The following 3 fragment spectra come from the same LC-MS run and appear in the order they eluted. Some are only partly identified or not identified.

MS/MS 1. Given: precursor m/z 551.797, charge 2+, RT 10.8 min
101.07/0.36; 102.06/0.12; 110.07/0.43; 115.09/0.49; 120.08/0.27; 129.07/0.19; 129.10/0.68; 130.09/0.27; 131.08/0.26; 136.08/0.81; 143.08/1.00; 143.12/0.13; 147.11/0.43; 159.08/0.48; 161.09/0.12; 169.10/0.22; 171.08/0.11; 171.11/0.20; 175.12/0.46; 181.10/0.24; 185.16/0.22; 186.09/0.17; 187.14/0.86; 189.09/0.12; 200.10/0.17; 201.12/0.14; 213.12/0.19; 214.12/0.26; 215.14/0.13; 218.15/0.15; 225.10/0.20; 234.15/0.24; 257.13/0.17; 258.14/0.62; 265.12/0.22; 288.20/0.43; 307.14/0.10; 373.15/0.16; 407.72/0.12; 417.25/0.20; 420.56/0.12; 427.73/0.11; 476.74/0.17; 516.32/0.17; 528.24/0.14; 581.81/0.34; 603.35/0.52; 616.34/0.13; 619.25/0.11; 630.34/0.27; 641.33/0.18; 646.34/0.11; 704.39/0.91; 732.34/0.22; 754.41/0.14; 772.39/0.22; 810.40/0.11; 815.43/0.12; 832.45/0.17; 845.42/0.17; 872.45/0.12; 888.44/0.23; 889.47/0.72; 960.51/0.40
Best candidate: AAAGQTSVEIR
Confidence: very high
Formula: C45H79N15O17
Fragment matches:
mz,ion
175.12,y1
288.20,y2
417.25,y3
516.32,y4
603.35,y5
704.39,y6
832.45,y7
889.47,y8
960.51,y9
143.08,b2
214.12,b3
815.43,y7-17
407.72,y7-18^2+
872.45,y8-17
115.09,a2
200.10,internal AAG
257.13,internal AGQ
101.07,Q immonium
102.06,E immonium

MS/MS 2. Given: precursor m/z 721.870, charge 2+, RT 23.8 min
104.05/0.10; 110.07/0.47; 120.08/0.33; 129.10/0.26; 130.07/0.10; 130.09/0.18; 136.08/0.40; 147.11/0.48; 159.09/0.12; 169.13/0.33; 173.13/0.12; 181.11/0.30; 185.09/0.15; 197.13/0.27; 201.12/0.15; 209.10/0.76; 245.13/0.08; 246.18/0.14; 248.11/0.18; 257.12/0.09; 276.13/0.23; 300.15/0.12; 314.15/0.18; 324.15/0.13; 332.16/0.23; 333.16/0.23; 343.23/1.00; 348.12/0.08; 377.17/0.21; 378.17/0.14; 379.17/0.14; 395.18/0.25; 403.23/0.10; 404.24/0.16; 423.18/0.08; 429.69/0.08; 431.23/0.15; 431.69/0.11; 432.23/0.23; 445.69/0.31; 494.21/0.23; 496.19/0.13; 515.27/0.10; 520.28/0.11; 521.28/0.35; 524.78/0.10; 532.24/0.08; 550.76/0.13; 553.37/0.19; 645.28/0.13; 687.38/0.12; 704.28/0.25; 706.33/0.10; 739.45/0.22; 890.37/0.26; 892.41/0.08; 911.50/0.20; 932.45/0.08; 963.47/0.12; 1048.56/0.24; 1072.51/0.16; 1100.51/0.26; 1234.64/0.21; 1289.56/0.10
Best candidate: HAWHGDWPLPVK
Confidence: very high
Formula: C70H95N19O15
Fragment matches:
mz,ion
147.11,y1
246.18,y2
343.23,y3
553.37,y5
739.45,y6
911.50,y8
1048.56,y9
524.78,y9^2+
1234.64,y10
209.10,b2
395.18,b3
532.24,b4
890.37,b7
445.69,b7^2+
494.21,b8^2+
1100.51,b9
550.76,b9^2+
129.10,y1-18
130.09,y1-17
377.17,b3-18
181.11,a2
1072.51,a9
169.13,internal PV-28
197.13,internal PV
324.15,internal WH
496.19,internal WHGD
110.07,H immonium
159.09,W immonium

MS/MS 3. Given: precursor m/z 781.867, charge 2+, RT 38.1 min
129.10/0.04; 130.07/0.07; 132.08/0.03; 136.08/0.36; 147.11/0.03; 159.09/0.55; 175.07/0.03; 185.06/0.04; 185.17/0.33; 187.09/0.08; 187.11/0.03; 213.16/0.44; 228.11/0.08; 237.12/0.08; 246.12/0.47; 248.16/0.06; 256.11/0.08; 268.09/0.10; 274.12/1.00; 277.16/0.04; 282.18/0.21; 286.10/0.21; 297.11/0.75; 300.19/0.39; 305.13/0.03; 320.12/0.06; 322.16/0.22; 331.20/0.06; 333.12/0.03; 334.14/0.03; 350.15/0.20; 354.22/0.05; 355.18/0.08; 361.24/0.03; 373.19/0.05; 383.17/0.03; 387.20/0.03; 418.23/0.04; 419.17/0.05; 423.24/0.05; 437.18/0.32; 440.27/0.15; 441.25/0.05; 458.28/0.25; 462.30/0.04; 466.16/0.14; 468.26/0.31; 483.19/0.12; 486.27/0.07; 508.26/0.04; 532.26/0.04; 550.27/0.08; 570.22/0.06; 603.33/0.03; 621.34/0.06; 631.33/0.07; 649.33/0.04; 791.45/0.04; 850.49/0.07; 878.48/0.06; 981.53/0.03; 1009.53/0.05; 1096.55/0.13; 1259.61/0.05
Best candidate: DSTYSMSS(fo)TLTLTK
Confidence: very low
Not ruled out: DSTYSMSST(fo)LTLTK, very low
Positional isomers that this scan does not fully resolve.
Fragment matches (top candidate):
mz,ion
147.11,y1
248.16,y2
361.24,y3
462.30,y4
791.45,y7
878.48,y8
1009.53,y9
1096.55,y10
1259.61,y11
129.10,y1-18
185.06,b2-18
286.10,b3-18
175.07,a2
136.08,Y immonium

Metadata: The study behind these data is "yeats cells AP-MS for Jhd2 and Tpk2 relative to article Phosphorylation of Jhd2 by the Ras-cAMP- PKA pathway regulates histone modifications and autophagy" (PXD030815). The material is from Saccharomyces cerevisiae. Sample conditions: material: affinity-purified protein complexes from cell lysate; medium: YPD rich medium; time: grown to OD600 1.0; extract: anti-FLAG or IgG bead affinity purification, on-bead trypsin digest. Proteolysis was carried out with trypsin. Which instrument and fragmentation? Q Exactive HF and HCD.